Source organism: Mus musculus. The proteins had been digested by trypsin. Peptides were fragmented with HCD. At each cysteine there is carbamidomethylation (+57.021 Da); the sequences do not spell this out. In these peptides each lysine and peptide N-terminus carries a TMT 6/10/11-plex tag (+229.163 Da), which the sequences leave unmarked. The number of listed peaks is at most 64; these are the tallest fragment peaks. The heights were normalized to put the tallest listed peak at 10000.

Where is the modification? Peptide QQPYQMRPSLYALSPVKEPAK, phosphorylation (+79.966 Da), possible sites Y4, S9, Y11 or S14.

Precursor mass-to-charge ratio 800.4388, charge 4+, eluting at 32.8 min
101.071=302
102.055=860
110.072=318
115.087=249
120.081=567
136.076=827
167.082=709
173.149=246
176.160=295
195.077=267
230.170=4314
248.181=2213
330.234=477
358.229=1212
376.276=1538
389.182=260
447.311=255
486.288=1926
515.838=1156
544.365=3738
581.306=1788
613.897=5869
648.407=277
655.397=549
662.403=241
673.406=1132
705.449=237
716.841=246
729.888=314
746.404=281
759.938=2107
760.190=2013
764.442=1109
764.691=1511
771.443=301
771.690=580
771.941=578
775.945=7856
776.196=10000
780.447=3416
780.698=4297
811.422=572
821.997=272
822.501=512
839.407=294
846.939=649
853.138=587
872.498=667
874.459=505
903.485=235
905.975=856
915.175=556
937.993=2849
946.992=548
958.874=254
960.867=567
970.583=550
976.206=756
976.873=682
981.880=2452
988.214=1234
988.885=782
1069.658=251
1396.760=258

The location is S14: QQPYQMRPSLYALS[Phospho]PVKEPAK. Putting the modification on S14 matches b11++ at 811.422, b12++ at 846.939 and b13++ at 903.485; putting it on Y11 does not. The evidence from b10++ at 729.888, b11++ at 811.422 and b12++ at 846.939 fits S14 and not S9. On the basis of b7++ at 581.306, b11++ at 811.422 and b12++ at 846.939, the site that fits is S14, not Y4.

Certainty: 0.99
Fragment ions:
mz,ion
376.276,y1
447.311,y2
544.365,y3
673.406,y4
515.838,y5++
613.897,y7++
358.229,b1
486.288,b2
746.404,b4
874.459,b5
581.306,b7++
729.888,b10++
811.422,b11++
846.939,b12++
903.485,b13++
655.397,y4-H2O
648.407,y8-H3PO4++
780.447,y10-H2O++
821.997,y11-H3PO4++
970.583,y14-H3PO4++
937.993,b14-H3PO4++
330.234,a1
775.945,p-H3PO4++++
389.182,QPY internal
101.071,immonium Q
102.055,immonium E
136.076,immonium Y
230.170,intact tag
776.196,p-H3PO4++++ M+1
822.501,y11-H3PO4++ M+1